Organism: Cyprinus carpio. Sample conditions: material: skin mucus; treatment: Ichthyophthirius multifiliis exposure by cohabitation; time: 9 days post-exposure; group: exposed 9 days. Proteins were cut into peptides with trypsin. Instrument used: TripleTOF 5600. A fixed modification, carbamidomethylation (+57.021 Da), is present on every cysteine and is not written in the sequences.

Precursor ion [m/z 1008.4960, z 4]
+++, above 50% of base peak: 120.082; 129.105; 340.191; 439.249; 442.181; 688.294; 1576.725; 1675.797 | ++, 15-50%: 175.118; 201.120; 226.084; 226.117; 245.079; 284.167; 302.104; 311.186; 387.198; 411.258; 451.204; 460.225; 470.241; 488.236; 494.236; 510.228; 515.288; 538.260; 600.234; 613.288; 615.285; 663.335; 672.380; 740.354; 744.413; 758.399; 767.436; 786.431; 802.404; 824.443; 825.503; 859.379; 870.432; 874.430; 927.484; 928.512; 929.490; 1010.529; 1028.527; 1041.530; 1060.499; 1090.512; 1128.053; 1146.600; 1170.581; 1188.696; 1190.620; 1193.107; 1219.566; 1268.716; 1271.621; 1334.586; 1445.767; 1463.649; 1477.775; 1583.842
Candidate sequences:
#1 VDLKSEGLWDQLLDEFQPEIVIEDWYEESQLHK, probable
Mods: none
Formula: C184H272N42O60
Calculated mass: 4029.9524 Da
Mass error: +0.6 ppm
Share of listed intensity explained: 24%
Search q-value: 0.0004
Annotated peaks: y12 (1576.725), b4-NH3 (439.249), Imm-F (120.082), y13 (1675.797), y2 (284.167), y7 (870.432), b9 (1028.527), b11 (1271.621), b8-H2O (824.443), y9 (1219.566), y11 (1463.649), y10 (1334.586), b9-H2O (1010.529)